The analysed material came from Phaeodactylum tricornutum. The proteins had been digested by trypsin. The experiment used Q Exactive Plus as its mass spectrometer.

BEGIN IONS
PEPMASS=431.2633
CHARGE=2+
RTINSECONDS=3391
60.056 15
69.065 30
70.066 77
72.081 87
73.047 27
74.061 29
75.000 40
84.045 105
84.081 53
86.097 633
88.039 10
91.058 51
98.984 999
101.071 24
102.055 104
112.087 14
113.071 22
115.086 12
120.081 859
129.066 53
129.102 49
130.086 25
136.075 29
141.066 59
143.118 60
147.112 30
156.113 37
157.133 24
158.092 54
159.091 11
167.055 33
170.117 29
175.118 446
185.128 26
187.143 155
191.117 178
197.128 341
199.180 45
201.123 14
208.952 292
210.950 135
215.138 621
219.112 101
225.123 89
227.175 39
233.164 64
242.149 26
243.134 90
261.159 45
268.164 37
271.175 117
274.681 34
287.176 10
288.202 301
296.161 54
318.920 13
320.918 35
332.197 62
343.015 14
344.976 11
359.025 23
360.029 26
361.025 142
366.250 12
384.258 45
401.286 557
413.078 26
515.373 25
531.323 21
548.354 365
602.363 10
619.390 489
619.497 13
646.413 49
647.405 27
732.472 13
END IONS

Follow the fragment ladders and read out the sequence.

Precursor m/z = 431.2633, charge = 2+, neutral mass = 860.512 Da.

In the y series, reading runs from the C-terminus and begins at water plus a proton (19.018):
y1 175.118: +156.100 = R
y2 288.202: +113.084 = L/I
y3 401.286: +113.084 = L/I
y4 548.354: +147.068 = F
y5 619.390: +71.036 = A
y6 732.472: +113.082 = L/I
MH+ minus the last y ion: 129.05 = E

The matched peptide reads ELAFLLR and has a calculated mass of 860.512 Da. The mass differences alone cannot distinguish L from I.

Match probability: 0.99
Identified fragments: 84.045 = imm E-H2O, 86.097 = imm L/I, 102.055 = a1, 112.087 = imm R-NH3, 120.081 = imm F, 157.133 = int(LA-CO), 158.092 = y1-NH3, 175.118 = y1, 185.128 = int(LA), 191.117 = int(AF-CO), 199.180 = int(LL-CO), 215.138 = a2, 219.112 = int(AF), 225.123 = b2-H2O, 227.175 = int(LL), 233.164 = int(FL-CO), 243.134 = b2, 261.159 = int(FL), 271.175 = y2-NH3, 274.681 = y4(2+), 288.202 = y2, 296.161 = b3-H2O, 332.197 = int(LAF), 384.258 = y3-NH3, 401.286 = y3, 531.323 = y4-NH3, 548.354 = y4, 602.363 = y5-NH3, 619.390 = y5, 732.472 = y6